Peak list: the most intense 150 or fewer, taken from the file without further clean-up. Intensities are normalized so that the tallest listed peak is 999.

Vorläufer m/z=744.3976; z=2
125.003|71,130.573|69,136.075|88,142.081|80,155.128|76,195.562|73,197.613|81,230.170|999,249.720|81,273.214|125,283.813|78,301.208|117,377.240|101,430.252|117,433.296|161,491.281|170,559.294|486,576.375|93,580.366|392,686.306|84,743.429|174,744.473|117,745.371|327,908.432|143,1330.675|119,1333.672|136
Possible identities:
#1 [TMT6plex]-AEEWYFGK[TMT6plex] - very strong
Elemental formula: C66[13C]8H104N12[15N]2O18
Monoisotopic mass: 1486.7862 Da
Precursor error: -3.7 ppm
Matched intensity: 58%
Cleavages seen: 5 of 7
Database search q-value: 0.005
Neutral mass: 1486.781 Da
Order taken from the database: W4-Y5, G7-K8
Assignments:
y2 433.296
y3 580.366
b1 301.208
b2 430.252
b3 559.294
b5 908.432
a1 273.214
immonium Y 136.075
tag ion 230.170

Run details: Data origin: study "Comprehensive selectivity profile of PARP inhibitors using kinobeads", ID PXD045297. This sample is of Homo sapiens origin. Experimental condition: material: lysate mix of HEK293, K-562, HepG2 cells and placenta; method: kinobeads pull-down, TMT labelled. Cleaved with trypsin.